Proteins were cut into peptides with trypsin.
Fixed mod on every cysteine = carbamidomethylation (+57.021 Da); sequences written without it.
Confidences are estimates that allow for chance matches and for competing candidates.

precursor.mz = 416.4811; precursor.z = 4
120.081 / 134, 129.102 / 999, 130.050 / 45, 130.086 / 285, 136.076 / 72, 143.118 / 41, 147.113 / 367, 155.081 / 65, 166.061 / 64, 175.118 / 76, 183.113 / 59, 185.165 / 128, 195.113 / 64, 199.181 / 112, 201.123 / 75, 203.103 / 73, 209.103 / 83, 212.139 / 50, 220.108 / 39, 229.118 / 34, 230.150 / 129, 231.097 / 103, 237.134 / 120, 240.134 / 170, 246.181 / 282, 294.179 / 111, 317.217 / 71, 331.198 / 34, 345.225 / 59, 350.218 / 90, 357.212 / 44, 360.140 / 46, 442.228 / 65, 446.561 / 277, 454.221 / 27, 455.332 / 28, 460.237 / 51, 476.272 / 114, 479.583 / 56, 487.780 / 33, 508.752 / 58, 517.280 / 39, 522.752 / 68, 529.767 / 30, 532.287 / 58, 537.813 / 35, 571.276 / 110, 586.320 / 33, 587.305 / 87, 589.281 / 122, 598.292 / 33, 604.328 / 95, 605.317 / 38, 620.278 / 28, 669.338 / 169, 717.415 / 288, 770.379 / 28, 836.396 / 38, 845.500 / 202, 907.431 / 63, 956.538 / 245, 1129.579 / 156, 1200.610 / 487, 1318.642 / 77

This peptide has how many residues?
Peptide length = 15 residues.

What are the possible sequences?
1. ILVHAAASRPDTHFK	strong, 95%

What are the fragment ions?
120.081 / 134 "immonium F", 129.102 / 999 "y1-H2O", 130.050 / 45 "none", 130.086 / 285 "y1-NH3", 136.076 / 72 "none", 143.118 / 41 "none", 147.113 / 367 "y1", 155.081 / 65 "none", 166.061 / 64 "none", 175.118 / 76 "none", 183.113 / 59 "none", 185.165 / 128 "none", 195.113 / 64 "none", 199.181 / 112 "a2", 201.123 / 75 "none", 203.103 / 73 "none", 209.103 / 83 "none", 212.139 / 50 "none", 220.108 / 39 "none", 229.118 / 34 "none", 230.150 / 129 "none", 231.097 / 103 "none", 237.134 / 120 "none", 240.134 / 170 "none", 246.181 / 282 "none", 294.179 / 111 "y2", 317.217 / 71 "none", 331.198 / 34 "none", 345.225 / 59 "none", 350.218 / 90 "internal LVH", 357.212 / 44 "none", 360.140 / 46 "none", 442.228 / 65 "y7-NH3 2+", 446.561 / 277 "y12 3+", 454.221 / 27 "none", 455.332 / 28 "none", 460.237 / 51 "none", 476.272 / 114 "none", 479.583 / 56 "y13 3+", 487.780 / 33 "none", 508.752 / 58 "none", 517.280 / 39 "y14 3+", 522.752 / 68 "none", 529.767 / 30 "y9 2+", 532.287 / 58 "y4", 537.813 / 35 "none", 571.276 / 110 "none", 586.320 / 33 "none", 587.305 / 87 "none", 589.281 / 122 "none", 598.292 / 33 "none", 604.328 / 95 "none", 605.317 / 38 "none", 620.278 / 28 "none", 669.338 / 169 "y12 2+", 717.415 / 288 "none", 770.379 / 28 "none", 836.396 / 38 "none", 845.500 / 202 "none", 907.431 / 63 "none", 956.538 / 245 "none", 1129.579 / 156 "y10", 1200.610 / 487 "y11", 1318.642 / 77 "none"
Probable co-eluting peptide: TKTEEVEKLQTEVK, 4+, precursor 416.23. Ions: 230.150: b2; 246.181: y2; 331.198: b3; 460.237: b4; 476.272: y4; 589.281: b5; 604.328: y5; 717.415: y6